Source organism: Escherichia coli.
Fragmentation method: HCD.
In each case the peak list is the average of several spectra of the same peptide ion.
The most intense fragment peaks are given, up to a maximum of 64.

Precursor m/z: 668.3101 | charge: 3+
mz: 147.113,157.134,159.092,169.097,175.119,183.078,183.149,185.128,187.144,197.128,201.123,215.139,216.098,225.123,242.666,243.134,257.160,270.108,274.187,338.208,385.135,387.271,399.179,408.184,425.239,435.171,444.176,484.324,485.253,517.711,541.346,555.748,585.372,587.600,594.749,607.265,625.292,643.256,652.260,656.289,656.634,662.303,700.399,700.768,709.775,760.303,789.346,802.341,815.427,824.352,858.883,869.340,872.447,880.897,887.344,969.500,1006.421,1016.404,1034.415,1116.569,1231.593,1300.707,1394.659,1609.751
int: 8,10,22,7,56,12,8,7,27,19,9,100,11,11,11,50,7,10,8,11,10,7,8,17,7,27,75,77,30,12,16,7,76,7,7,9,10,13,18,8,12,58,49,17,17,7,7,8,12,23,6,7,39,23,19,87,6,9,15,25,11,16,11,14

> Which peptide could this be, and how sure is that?
ELLSQYDFPGDDTPIVR plus a potassium ion in place of a proton (+37.956 Da), site not determined
Estimated confidence: 99%

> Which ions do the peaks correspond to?
y(1)	175.119
internal-LS	201.123
internal-SQ	216.098
y(4)²⁺	242.666
y(2)-NH3	257.160
internal-PGD	270.108
y(2)	274.187
internal-PGDD	385.135
y(3)	387.271
y(4)	484.324
y(9)²⁺	485.253
y(5)	585.372
prec-H2O³⁺	662.303
y(6)	700.399
y(7)	815.427
b(7)-H2O	869.340
y(8)	872.447
y(9)	969.500
a(8)	1006.421
b(8)-H2O	1016.404
b(8)	1034.415
y(10)	1116.569
y(11)	1231.593
y(12)	1394.659
y(14)	1609.751

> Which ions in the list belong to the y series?
y1, y2, y3, y4, y5, y6, y7, y8, y9, y10, y11, y12 and y14.

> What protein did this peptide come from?
Elongation factor Tu 2 (tufB, P0CE48), residues 156 to 172; it is shared, with other genes numbering 1.